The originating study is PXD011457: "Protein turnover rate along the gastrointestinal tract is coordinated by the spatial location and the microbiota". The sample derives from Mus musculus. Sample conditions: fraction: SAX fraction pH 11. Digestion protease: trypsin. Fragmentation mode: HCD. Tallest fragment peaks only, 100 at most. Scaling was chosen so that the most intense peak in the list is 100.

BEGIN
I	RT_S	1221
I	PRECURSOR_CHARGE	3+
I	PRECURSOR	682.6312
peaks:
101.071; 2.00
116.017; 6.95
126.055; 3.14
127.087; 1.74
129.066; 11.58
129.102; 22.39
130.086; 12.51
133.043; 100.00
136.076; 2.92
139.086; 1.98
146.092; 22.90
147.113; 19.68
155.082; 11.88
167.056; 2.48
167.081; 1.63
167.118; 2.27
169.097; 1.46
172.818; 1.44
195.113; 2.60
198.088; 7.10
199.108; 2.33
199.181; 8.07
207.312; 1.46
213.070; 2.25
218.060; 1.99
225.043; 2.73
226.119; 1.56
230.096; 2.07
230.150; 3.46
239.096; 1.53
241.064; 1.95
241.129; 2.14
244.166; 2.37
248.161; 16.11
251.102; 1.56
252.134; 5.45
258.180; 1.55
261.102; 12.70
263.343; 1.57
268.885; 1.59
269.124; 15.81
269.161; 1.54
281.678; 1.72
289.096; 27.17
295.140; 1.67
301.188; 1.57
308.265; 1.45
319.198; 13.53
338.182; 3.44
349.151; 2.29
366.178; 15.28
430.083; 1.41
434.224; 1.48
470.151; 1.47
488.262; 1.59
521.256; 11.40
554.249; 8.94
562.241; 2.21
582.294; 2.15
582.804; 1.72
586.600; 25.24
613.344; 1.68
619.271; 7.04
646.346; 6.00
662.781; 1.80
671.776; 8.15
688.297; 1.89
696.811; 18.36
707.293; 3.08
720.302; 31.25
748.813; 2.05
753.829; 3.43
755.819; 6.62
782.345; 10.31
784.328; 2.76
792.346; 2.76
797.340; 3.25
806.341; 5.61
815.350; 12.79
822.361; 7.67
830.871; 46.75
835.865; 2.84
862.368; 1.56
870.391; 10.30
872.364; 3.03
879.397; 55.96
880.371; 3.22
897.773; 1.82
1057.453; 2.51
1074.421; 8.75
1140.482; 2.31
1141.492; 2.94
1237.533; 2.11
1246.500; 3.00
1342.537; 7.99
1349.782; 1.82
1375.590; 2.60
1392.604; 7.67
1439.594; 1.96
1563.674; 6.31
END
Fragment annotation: a2 (101.071), b2 (129.066), y1-H2O (129.102), y1-NH3 (130.086), C(cam) immonium (133.043), y1 (147.113), y2-H2O (230.150), y2 (248.161), internal PPG (252.134), a3 (261.102), internal PGN (269.124), b3 (289.096), y3-H2O (301.188), y3 (319.198), internal PPGN (366.178), y4 (434.224), y5 (521.256), y10++ (562.241), y17+++ (586.600), y13-NH3++ (688.297), y13++ (696.811), y14++ (753.829), y15++ (782.345), y16-NH3++ (822.361), y16++ (830.871), y17-H2O++ (870.391), y17++ (879.397), y13-NH3 (1375.590), y13 (1392.604), y15 (1563.674)
Top hit: AGC[+57.0215]PPGNPTAGRNC[+57.0215]DSDATK (confidence 0.99)
Modified residues: carbamidomethylation on C3 and carbamidomethylation on C14; Theoretical neutral mass: 2044.8691 Da; Matched intensity: 64%; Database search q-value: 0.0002; Source protein: Tryptophan--tRNA ligase, cytoplasmic (Wars1, P32921); Species: Mus musculus; Residues the ladder does not order: A1-G2, P8-A10, G11-D15